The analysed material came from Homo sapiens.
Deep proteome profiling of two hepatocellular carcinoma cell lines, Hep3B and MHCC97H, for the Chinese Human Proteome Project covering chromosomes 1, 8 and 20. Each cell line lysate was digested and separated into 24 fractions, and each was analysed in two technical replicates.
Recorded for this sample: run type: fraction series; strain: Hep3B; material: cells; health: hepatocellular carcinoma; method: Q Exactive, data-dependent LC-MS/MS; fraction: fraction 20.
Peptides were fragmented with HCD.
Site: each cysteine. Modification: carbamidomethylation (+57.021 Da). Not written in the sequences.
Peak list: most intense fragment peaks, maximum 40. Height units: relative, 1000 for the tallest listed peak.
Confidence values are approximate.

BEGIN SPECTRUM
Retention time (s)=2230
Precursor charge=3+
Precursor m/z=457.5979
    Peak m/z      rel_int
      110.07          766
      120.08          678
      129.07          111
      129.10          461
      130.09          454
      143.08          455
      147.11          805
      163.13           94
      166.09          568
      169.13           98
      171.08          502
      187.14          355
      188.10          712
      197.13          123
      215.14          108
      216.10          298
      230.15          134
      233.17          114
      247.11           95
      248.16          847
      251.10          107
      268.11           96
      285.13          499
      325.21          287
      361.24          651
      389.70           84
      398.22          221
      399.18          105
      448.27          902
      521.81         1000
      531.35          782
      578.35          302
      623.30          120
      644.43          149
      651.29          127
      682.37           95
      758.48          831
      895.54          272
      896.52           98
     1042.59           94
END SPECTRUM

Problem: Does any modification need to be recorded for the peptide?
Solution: No, none.

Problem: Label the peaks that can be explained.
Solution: y1 at 147.11, y2 at 248.16, y3 at 361.24, y5 at 531.35, y6 at 644.43, y7 at 758.48, y8 at 895.54, y8^2 at 448.27, y9^2 at 521.81, y10^2 at 578.35, b2 at 216.10, y1-18 at 129.10, y1-17 at 130.09, y2-18 at 230.15, a2 at 188.10, TL-28 internal at 187.14, TL-18 internal at 197.13, TL internal at 215.14, FH internal at 285.13, LFH internal at 398.22, FHN internal at 399.18, imm H at 110.07, imm F at 120.08

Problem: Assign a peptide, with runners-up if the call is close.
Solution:
  NTLFHNLGLLTK, firm, 99%

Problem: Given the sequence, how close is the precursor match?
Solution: The theoretical value, m/z 457.5979, yields a relative error of +0.1 ppm.